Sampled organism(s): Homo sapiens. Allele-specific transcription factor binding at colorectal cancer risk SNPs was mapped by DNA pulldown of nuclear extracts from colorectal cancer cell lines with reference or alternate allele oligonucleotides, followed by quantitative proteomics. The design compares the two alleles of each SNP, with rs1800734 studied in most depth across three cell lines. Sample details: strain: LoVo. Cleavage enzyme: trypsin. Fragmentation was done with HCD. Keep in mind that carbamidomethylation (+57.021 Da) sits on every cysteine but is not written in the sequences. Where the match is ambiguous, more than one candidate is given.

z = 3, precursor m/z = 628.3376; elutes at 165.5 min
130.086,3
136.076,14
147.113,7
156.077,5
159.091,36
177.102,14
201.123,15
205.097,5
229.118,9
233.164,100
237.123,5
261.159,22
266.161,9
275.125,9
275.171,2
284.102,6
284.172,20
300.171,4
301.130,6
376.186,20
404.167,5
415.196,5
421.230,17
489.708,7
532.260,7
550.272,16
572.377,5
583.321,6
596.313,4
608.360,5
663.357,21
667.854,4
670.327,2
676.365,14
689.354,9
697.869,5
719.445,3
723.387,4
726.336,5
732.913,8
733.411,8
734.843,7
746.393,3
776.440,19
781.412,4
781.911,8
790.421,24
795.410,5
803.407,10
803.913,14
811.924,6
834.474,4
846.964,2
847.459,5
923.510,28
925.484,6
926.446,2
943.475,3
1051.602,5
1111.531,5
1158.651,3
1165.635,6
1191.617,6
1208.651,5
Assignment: (carb)-FLDLWNKFLLEHHK
Estimated confidence: very high
Molecular formula: C91H131N23O21; Precursor mass error: +1.1 ppm; Intensity explained: 68%; Backbone bonds with an ion: 13 of 13; Source protein: DCN1-like protein 1 (DCUN1D1, Q96GG9); Taxon: Homo sapiens; Neutral mass: 1881.991 Da
Marked peaks:
130.086,3 "y1-NH3"
136.076,14 "?"
147.113,7 "y1"
156.077,5 "?"
159.091,36 "W immonium"
177.102,14 "?"
201.123,15 "int LD-CO"
205.097,5 "?"
229.118,9 "int LD"
233.164,100 "int FL-CO"
237.123,5 "?"
261.159,22 "int FL"
266.161,9 "y2-H2O"
275.125,9 "int HH"
275.171,2 "?"
284.102,6 "?"
284.172,20 "y2"
300.171,4 "int LW"
301.130,6 "int WN"
376.186,20 "?"
404.167,5 "int EHH"
415.196,5 "int DLW"
421.230,17 "y3"
489.708,7 "?"
532.260,7 "y4-H2O"
550.272,16 "y4"
572.377,5 "?"
583.321,6 "y9²⁺"
596.313,4 "?"
608.360,5 "?"
663.357,21 "y5"
667.854,4 "y10-NH3²⁺"
670.327,2 "?"
676.365,14 "y10²⁺"
689.354,9 "?"
697.869,5 "?"
719.445,3 "?"
723.387,4 "?"
726.336,5 "?"
732.913,8 "y11²⁺"
733.411,8 "y11²⁺ 13C"
734.843,7 "?"
746.393,3 "?"
776.440,19 "y6"
781.412,4 "y12-H2O²⁺"
781.911,8 "y12-NH3²⁺"
790.421,24 "y12²⁺"
795.410,5 "?"
803.407,10 "?"
803.913,14 "?"
811.924,6 "?"
834.474,4 "?"
846.964,2 "y13²⁺"
847.459,5 "y13²⁺ 13C"
923.510,28 "y7"
925.484,6 "?"
926.446,2 "?"
943.475,3 "?"
1051.602,5 "y8"
1111.531,5 "?"
1158.651,3 "?"
1165.635,6 "?"
1191.617,6 "?"
1208.651,5 "?"